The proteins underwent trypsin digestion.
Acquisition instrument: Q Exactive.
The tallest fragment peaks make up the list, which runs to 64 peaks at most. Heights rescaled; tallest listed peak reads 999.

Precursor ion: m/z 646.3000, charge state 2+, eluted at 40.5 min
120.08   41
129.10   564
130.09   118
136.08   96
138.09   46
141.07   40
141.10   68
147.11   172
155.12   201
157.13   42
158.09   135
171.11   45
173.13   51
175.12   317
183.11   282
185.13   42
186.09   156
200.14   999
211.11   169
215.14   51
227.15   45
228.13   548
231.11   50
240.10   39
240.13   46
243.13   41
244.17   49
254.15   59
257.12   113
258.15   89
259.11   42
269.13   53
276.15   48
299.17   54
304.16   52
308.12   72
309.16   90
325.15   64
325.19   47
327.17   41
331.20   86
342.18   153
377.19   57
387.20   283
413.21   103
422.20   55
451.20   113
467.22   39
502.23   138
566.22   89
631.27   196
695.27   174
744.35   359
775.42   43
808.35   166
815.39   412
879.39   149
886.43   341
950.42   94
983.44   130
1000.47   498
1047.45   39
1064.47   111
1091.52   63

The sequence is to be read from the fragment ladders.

In neutral form, the 2+ precursor at m/z 646.3000 has a mass of 1290.585 Da.

Stepping through the y ions from the C-terminus, beginning from water plus a proton (19.018):
y1 175.12: +156.10 = R
y2 304.16: +129.04 = E
y3 451.20: +147.04 = M(+15.99)
y4 566.22: +115.02 = D
y5 695.27: +129.05 = E
y6 808.35: +113.08 = L/I
y7 879.39: +71.04 = A
y8 950.42: +71.03 = A
y9 1064.47: +114.05 = N
Last y ion to MH+: 227.12 = tentatively A + R, or L/I + N, or Q + V, order unknown

b series, reading in from the N-terminus, initial value a proton (1.007):
b2 228.13: +227.12 = tentatively A + R, or L/I + N, or Q + V, order unknown
b3 342.18: +114.05 = N
b4 413.21: +71.03 = A

Sequence with mass gaps: {227.12}NAALEDM(ox)ER. L = Leu or Ile.

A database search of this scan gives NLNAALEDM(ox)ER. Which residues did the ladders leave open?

- NL: calculated 227.127, observed 227.12
Peptide mass: 1290.587 Da (calculated).

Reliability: 99%
Ions assigned:
a2: 200.14
b2: 228.13
y9-CH4SO: 1000.47
y7-CH4SO: 815.39
y6-CH4SO: 744.35
y8-CH4SO: 886.43
y1: 175.12
y3-CH4SO: 387.20
y5-CH4SO: 631.27
y5: 695.27
b2-NH3: 211.11
y6: 808.35
b3: 342.18
y7: 879.39
y4-CH4SO: 502.23
y1-NH3: 158.09
internal-NAA: 257.12
y3: 451.20
y9: 1064.47
b4: 413.21
y8: 950.42
y4: 566.22
b3-NH3: 325.15
internal-LNA: 299.17
y2: 304.16
y9-NH3: 1047.45
b5-NH3: 467.22